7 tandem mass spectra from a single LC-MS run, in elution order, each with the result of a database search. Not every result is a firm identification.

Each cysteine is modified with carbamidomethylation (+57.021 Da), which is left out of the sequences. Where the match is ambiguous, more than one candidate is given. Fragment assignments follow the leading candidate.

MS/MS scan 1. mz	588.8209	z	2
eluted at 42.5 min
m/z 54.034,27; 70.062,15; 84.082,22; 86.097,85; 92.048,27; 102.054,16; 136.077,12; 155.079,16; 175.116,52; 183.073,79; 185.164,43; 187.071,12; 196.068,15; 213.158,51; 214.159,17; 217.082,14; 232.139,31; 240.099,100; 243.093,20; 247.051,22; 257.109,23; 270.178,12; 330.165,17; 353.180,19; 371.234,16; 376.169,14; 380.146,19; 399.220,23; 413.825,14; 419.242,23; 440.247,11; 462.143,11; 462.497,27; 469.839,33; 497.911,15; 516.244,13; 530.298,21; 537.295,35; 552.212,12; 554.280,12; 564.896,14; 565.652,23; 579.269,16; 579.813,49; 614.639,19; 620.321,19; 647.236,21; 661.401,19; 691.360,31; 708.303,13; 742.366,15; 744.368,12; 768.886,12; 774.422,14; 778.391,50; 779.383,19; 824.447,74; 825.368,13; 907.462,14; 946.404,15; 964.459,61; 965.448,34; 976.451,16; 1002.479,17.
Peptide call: unassigned

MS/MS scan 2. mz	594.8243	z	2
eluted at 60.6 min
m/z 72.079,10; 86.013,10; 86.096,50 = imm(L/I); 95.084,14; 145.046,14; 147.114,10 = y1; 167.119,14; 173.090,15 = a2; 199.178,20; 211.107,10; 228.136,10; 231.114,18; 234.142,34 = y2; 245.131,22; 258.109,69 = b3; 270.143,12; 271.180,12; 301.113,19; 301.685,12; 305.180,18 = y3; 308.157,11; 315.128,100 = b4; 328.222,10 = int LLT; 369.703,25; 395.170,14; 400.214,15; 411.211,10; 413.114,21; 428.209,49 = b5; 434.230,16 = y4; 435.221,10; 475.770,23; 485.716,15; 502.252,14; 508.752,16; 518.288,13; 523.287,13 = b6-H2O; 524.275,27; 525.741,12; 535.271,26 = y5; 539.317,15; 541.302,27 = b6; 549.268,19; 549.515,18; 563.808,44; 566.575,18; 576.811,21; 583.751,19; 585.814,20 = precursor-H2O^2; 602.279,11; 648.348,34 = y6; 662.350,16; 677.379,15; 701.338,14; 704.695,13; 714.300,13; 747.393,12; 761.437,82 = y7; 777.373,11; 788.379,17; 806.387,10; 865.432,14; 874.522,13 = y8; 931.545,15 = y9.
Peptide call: [Formyl]-TAGGLLLTEASK - 0.90
Explained intensity: 45%
Protein: 20 kDa chaperonin, chloroplastic (L484_004086, W9R4V1)

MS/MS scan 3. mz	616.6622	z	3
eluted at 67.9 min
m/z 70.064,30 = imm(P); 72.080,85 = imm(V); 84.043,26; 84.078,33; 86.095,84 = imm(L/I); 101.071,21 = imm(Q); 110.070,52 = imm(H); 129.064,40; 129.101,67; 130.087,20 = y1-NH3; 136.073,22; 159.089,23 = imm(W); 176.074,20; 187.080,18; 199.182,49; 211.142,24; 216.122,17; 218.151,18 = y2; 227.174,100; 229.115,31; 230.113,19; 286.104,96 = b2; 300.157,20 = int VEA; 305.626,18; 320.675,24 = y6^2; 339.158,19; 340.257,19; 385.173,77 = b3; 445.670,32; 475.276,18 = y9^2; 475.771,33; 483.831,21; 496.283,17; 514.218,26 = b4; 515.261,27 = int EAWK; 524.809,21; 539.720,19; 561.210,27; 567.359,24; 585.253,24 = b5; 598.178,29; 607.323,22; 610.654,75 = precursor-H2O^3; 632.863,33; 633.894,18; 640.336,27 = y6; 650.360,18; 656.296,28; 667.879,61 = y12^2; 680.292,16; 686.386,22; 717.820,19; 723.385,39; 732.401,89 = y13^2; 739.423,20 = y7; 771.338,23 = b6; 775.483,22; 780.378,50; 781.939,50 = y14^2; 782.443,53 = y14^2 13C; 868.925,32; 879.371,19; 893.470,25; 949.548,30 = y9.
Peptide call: [Formyl]-EQVEAWKPIVDAVHAK - 0.90
Explained intensity: 49%

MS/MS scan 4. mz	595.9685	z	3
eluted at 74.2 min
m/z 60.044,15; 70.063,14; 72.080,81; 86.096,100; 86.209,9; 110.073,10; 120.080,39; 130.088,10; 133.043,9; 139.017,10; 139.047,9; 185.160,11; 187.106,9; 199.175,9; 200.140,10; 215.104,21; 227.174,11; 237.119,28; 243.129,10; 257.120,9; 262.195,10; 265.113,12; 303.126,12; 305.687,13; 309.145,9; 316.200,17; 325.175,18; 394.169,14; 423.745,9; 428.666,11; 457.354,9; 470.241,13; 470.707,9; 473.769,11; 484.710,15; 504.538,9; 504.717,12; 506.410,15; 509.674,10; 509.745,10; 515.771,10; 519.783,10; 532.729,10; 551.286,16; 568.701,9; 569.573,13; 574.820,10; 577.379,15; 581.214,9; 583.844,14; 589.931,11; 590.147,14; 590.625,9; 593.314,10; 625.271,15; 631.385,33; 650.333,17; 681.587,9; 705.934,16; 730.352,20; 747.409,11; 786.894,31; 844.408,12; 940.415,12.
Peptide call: none found

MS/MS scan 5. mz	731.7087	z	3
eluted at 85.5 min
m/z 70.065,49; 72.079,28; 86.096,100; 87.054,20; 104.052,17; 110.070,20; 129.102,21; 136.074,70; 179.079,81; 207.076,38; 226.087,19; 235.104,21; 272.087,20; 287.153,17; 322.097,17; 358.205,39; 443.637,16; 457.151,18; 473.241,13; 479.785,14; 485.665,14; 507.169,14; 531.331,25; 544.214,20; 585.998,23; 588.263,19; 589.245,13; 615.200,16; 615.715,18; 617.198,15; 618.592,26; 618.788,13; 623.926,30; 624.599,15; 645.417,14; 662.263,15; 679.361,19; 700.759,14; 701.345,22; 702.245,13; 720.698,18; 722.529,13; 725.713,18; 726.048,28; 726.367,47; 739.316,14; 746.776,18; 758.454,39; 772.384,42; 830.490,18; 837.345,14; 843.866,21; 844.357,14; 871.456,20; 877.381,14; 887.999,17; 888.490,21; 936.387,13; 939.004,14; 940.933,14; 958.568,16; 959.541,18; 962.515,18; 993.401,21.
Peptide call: no peptide assigned

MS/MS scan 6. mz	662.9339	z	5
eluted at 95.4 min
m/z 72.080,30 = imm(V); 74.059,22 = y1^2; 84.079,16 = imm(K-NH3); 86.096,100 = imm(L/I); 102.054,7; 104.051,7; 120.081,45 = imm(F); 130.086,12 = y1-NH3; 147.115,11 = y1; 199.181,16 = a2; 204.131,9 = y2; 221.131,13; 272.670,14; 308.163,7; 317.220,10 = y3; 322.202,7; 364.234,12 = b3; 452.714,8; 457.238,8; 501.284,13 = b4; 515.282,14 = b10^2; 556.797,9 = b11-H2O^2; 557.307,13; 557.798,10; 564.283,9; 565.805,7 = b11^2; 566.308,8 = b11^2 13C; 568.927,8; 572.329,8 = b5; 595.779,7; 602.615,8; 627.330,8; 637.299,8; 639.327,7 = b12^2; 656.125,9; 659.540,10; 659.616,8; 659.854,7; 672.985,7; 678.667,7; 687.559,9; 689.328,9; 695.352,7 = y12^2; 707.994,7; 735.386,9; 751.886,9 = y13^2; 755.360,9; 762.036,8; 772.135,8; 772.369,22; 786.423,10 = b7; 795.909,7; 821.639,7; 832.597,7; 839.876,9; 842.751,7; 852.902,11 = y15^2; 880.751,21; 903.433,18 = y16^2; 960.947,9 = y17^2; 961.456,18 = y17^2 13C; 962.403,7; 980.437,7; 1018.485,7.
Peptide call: LIHHAVDSGVTFLDTSDLYGPFTNEILLGK + a calcium ion in place of two protons (+37.947 Da) (site open) - 0.90
Protein: NADP-dependent oxidoreductase domain-containing protein (L484_021760, W9RWA1)

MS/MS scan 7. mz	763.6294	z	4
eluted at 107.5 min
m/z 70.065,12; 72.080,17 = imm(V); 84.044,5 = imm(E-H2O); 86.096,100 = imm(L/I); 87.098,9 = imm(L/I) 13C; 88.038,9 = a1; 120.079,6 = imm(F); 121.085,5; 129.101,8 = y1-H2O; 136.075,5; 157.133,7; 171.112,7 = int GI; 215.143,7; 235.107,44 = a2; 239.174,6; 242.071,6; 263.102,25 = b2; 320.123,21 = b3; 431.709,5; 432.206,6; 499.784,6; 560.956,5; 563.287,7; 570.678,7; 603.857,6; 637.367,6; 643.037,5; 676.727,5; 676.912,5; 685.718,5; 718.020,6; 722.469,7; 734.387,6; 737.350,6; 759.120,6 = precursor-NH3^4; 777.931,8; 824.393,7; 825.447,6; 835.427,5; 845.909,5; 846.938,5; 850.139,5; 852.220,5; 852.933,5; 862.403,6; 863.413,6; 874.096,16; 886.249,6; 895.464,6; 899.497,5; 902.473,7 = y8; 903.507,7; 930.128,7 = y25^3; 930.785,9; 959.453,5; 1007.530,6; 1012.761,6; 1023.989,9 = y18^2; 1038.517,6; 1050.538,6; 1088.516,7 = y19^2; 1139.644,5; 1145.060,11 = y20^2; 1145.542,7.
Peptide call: DFGIDTLIEEDLGSDWDKVVFTHGVDK with an M+1 precursor - 0.80

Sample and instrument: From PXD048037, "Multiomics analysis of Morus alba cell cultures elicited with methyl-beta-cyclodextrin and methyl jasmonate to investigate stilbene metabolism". The sample comes from Morus alba. Experimental condition: material: suspension culture cells; extract: total protein, phenol extraction, tryptic digest; time: 24 h. Proteins were proteolysed with trypsin. Spectra were recorded on 6550 iFunnel Q-TOF LC/MS using CID fragmentation.